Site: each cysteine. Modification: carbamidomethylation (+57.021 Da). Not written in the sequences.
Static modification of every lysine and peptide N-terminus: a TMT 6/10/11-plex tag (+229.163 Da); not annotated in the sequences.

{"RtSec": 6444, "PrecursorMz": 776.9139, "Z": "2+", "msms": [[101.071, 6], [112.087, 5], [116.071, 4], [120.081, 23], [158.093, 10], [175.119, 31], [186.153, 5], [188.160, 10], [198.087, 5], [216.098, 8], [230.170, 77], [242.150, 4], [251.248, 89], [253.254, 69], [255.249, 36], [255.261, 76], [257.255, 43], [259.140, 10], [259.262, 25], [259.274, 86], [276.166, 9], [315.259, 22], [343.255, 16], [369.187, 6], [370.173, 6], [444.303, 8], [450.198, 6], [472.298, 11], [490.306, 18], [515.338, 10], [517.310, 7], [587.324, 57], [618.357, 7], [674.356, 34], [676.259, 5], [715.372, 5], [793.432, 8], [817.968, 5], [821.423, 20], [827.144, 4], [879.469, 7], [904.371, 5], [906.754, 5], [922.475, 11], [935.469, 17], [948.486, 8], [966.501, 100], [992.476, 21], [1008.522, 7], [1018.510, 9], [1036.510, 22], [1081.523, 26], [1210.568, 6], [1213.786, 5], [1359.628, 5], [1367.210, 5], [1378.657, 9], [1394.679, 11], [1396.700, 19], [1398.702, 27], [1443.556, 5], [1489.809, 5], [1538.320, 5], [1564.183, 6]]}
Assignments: 101.07: imm. Q | 112.09: imm. R-NH3 | 120.08: imm. F | 158.09: y1-NH3 | 175.12: y1 | 230.17: whole tag | 259.14: y2-NH3 | 276.17: y2 | 315.26: a1 | 343.26: b1 | 444.30: a2 | 450.20: internal SFNT | 472.30: b2 | 517.31: y4 | 587.32: b3 | 618.36: y5 | 674.36: b4 | 715.37: y6-NH3 | 793.43: a5 | 821.42: b5 | 879.47: y7 | 935.47: b6 | 948.49: y8-H2O | 966.50: y8 | 1008.52: a7 | 1018.51: b7-H2O | 1036.51: b7 | 1081.52: y9 | 1210.57: y10
What it could be: {"LEN(deam)SFNTLQTR": 0.99}
Modified residues: deamidation on N3
Elemental formula: C64[13C]4H110N17[15N]O23
Explained intensity: 47%
Backbone bonds with an ion: 9 of 10
Order not fixed by the main ion series: L8-Q9

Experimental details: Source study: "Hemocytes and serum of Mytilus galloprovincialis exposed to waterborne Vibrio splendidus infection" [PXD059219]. This one is from Mytilus galloprovincialis. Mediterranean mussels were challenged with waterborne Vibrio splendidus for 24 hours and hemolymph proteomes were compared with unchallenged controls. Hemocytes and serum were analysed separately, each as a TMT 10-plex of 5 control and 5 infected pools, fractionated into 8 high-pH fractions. Sample conditions: run type: fraction series; material: hemocytes; tmt mix: 5 control and 5 Vibrio splendidus infected pools; fraction: high pH fraction 4. Proteins were subjected to digestion with trypsin. Instrument used: LTQ Orbitrap Elite.